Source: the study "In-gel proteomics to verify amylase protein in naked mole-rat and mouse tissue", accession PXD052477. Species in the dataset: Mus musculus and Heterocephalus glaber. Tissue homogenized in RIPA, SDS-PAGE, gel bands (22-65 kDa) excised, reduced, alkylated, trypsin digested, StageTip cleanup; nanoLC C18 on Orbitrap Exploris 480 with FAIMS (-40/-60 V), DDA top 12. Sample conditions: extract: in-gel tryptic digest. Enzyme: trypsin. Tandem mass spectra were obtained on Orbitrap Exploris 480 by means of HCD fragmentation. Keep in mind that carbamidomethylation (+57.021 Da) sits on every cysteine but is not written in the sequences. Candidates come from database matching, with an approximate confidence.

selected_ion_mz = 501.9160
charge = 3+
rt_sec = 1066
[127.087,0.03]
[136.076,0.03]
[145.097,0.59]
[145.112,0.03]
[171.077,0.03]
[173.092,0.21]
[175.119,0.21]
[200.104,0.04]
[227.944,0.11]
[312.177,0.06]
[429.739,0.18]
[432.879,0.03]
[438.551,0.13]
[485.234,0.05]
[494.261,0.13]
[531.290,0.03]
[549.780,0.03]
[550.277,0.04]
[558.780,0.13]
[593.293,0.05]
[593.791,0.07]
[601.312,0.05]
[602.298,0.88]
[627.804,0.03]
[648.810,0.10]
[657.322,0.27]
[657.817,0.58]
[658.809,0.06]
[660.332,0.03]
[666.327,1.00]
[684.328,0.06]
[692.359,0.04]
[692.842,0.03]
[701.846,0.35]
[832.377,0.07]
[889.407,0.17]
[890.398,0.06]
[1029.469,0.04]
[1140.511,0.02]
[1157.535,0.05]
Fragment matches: a2 at 145.097, b2 at 173.092, y1 at 175.119, internal AQ at 200.104, y2 at 312.177, y6++ at 429.739, y7++ at 494.261, y8-H2O++ at 549.780, y8-H2O++ 13C at 550.277, y8++ at 558.780, y9-H2O++ at 593.293, y9-H2O++ 13C at 593.791, y9++ at 602.298, y10-H2O++ at 657.322, y10-NH3++ at 657.817, y10++ at 666.327, y11-H2O++ at 692.842, y11++ at 701.846
Candidate sequences:
1. TAQSEETRVW(kyn)HR [probable]
Chemical formula: C62H98N22O22
Precursor mass error: +2.4 ppm
Share of listed intensity explained: 79%
Cleavages seen: 8 of 11
Order taken from the database: T7-W10